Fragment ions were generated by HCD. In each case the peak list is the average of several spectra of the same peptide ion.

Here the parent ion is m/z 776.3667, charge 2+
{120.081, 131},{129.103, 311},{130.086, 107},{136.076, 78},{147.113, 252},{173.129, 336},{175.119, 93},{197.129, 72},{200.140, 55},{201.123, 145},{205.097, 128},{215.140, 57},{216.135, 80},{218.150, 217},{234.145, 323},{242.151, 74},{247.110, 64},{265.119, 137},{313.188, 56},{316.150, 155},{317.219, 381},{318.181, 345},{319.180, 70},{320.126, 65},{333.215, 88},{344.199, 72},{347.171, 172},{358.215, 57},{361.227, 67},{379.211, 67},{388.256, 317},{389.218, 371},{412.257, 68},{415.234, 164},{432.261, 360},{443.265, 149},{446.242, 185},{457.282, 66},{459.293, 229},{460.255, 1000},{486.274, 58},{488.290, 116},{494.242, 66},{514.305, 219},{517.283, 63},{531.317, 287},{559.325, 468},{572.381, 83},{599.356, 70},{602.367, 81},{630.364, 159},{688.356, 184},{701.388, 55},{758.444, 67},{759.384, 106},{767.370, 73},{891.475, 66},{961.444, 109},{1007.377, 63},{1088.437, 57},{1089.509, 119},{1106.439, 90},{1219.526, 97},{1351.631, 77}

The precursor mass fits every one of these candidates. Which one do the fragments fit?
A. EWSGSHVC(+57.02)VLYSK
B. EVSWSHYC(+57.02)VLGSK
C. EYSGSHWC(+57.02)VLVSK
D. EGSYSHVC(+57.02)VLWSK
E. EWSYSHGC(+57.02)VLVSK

C
Ion matches (b and y): 2 for A, 3 for B, 8 for C, 4 for D and 6 for E.

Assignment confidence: 0.99
Annotation: 234.15 (y2) | 129.10 (y1-H2O) | 147.11 (y1) | 446.24 (y7++) | 265.12 (a2) | 130.09 (y1-NH3) | 1219.53 (b10) | 1106.44 (b9) | 333.22 (y3) | 216.14 (y2-H2O) | 136.08 (Y immonium) | 767.37 (prec-H2O++) | 344.20 (y6-H2O++) | 891.48 (y7) | 1007.38 (b8) | 1088.44 (b9-H2O)